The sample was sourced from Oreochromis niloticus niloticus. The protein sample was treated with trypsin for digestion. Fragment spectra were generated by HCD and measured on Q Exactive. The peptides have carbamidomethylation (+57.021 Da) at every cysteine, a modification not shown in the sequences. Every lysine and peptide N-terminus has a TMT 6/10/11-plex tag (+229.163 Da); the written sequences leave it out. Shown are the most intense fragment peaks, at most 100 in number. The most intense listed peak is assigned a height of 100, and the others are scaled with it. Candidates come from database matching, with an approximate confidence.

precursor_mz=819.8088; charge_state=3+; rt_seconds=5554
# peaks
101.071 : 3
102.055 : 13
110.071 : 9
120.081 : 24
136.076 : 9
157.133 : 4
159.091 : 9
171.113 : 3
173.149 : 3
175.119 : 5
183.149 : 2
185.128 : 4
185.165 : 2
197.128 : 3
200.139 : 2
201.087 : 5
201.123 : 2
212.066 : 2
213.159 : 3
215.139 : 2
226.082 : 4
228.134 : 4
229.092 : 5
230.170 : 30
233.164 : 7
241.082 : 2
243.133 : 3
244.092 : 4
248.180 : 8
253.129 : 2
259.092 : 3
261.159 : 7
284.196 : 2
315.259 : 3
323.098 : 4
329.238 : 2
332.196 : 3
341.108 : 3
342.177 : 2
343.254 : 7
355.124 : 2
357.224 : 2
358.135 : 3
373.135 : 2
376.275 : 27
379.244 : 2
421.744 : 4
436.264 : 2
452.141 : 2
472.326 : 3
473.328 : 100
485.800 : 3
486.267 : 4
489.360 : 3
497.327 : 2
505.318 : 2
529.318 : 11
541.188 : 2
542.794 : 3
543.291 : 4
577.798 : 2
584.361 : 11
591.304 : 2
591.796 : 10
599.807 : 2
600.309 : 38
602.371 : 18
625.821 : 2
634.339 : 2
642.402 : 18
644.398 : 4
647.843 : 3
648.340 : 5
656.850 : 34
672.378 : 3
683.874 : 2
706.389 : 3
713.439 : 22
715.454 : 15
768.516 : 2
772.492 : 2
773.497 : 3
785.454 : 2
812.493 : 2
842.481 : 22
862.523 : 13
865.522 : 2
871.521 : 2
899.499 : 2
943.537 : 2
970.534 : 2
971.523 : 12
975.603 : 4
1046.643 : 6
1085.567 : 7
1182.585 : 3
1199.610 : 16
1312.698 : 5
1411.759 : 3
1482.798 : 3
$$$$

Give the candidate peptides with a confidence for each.
LGEIAEENNLVAIFLEPK
ID confidence: secure
Next best: none

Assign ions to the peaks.
376.275 y1; 473.328 y2; 602.371 y3; 715.454 y4; 862.523 y5; 975.603 y6; 1046.643 y7; 343.254 b1; 529.318 b3; 642.402 b4; 713.439 b5; 842.481 b6; 971.523 b7; 1085.567 b8; 1199.610 b9; 1312.698 b10; 1411.759 b11; 1482.798 b12; 584.361 y3-H2O; 899.499 y14-H2O++; 1182.585 b9-NH3; 315.259 a1; 157.133 int(IA-CO); 171.113 int(VA); 185.128 int(IA); 185.165 int(LV-CO); 200.139 int(NL-CO); 201.087 int(AE); 213.159 int(LV); 215.139 int(EI-CO); 226.082 int(EN-H2O); 228.134 int(NL); 229.092 int(NN); 233.164 int(IF-CO); 241.082 int(EE-H2O); 243.133 int(EI); 244.092 int(EN); 259.092 int(EE); 261.159 int(IF); 284.196 int(LVA); 332.196 int(AIF); 342.177 int(NNL); 355.124 int(EEN-H2O); 358.135 int(ENN); 373.135 int(EEN); 102.055 E immonium; 120.081 F immonium; 230.170 cleaved tag

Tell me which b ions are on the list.
b1, b3, b4, b5, b6, b7, b8, b9, b10, b11 and b12.